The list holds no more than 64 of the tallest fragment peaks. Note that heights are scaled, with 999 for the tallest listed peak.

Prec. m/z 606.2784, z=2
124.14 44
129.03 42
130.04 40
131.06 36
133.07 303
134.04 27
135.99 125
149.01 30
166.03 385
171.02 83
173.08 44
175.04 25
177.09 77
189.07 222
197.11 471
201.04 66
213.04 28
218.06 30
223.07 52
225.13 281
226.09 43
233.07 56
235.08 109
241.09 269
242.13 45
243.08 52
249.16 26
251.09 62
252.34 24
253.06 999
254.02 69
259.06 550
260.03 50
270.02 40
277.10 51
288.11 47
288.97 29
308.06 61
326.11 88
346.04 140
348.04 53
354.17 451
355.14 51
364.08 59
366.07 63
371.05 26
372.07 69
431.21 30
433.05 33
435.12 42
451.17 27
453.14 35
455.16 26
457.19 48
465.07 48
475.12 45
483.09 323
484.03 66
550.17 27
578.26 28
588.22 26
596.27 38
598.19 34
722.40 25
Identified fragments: 166.03 [y1 +M(ox)], 253.06 [y2 +S], 366.07 [y3 +I], 453.14 [y4 +S], 225.13 [b2 +(-nh3)-QI], 354.17 [b3 +E], 483.09 [b4 +E], 596.27 [b5 +L], 235.08 [y2-H2O], 598.19 [y5-H2O], 578.26 [b5-H2O], 197.11 [a2], 326.11 [a3], 455.16 [a4], 135.99 [imm(Y)], 355.14 [b3 M+1], 484.03 [b4 M+1]
Top candidate: (-nh3)-QIEELYSISM(ox) (secure, 99%)
PTMs: ammonia loss on the N-terminus and oxidation on M10 | Formula: C53H82N10O20S | Calculated monoisotopic mass: 1210.5428 Da | Explained intensity: 52% | Protein: Long-chain-fatty-acid--CoA ligase 6 (Acsl6, P33124) | Location: 688-697 | Taxon: Rattus norvegicus | Measured neutral mass: 1210.542 Da | Order taken from the database: Q1-I2

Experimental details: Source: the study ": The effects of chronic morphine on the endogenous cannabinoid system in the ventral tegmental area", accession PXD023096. Sample organism: Rattus norvegicus. Sample conditions: strain: Sprague Dawley; material: ventral tegmental area tissue; extract: RIPA lysate, SDS-PAGE in-gel trypsin digest. For these measurements the instrument was Orbitrap Fusion Lumos. Fragment masses are of low resolution, good to about 0.5 m/z.